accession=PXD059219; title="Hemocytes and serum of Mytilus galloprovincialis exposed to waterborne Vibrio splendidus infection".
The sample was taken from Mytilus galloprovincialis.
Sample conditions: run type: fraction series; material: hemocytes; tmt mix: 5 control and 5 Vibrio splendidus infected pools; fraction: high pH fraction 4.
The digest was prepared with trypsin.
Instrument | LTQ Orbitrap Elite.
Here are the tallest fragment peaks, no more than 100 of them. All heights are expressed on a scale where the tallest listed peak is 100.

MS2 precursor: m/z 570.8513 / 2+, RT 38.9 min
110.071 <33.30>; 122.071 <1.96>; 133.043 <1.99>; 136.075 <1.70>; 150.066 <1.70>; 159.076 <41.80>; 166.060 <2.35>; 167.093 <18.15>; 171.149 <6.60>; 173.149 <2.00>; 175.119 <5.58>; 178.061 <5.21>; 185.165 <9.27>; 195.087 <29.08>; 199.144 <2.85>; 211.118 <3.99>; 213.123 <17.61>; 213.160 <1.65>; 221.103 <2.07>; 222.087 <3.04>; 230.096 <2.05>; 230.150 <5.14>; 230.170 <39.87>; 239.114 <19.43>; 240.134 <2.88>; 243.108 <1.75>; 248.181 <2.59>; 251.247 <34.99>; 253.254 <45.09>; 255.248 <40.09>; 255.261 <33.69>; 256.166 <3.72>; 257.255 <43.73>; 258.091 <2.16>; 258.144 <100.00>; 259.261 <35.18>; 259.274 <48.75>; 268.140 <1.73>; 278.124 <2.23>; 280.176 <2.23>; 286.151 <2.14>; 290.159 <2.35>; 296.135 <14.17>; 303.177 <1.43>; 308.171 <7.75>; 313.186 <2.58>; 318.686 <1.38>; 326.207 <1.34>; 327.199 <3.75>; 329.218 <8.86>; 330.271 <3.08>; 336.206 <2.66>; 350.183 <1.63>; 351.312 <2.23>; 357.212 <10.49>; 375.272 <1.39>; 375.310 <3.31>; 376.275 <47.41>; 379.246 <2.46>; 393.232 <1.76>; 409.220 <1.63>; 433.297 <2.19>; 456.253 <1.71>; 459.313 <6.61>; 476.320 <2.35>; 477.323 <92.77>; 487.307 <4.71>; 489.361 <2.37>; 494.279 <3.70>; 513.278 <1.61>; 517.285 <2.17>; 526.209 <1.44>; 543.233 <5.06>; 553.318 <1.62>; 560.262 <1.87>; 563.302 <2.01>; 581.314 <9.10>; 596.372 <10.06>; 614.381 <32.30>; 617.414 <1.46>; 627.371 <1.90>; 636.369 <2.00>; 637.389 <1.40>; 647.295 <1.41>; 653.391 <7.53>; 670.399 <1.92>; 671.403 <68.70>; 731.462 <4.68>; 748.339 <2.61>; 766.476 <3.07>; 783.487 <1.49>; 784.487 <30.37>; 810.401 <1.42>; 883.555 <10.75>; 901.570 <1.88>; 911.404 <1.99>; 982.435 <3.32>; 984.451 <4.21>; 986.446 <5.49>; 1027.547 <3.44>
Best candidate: TGVVIGHTK[+229.1629] (near certain, 99%)
Elemental formula: C48[13C]4H90N13[15N]O14
Monoisotopic mass: 1139.6865 Da
Error: +1.3 ppm
Explained intensity: 60%
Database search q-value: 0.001
Precursor neutral mass: 1139.688 Da
Explained peaks: 110.071: immonium H; 159.076: b2; 167.093: internal GH-28; 171.149: internal VV-28; 185.165: internal VI-28; 195.087: internal GH; 199.144: internal VV; 211.118: internal HT-28; 213.160: internal VI; 221.103: internal HT-18; 230.150: a3; 230.170: tag ion; 239.114: internal HT; 240.134: b3-18; 256.166: internal GVV; 258.144: b3; 278.124: internal GHT-18; 296.135: internal GHT; 308.171: internal IGH; 327.199: y4-18^2; 329.218: a4; 336.206: y4^2; 357.212: b4; 376.275: y1; 409.220: internal IGHT; 459.313: y2-18; 477.323: y2; 596.372: y3-18; 614.381: y3; 653.391: y4-18; 671.403: y4; 766.476: y5-18; 784.487: y5; 883.555: y6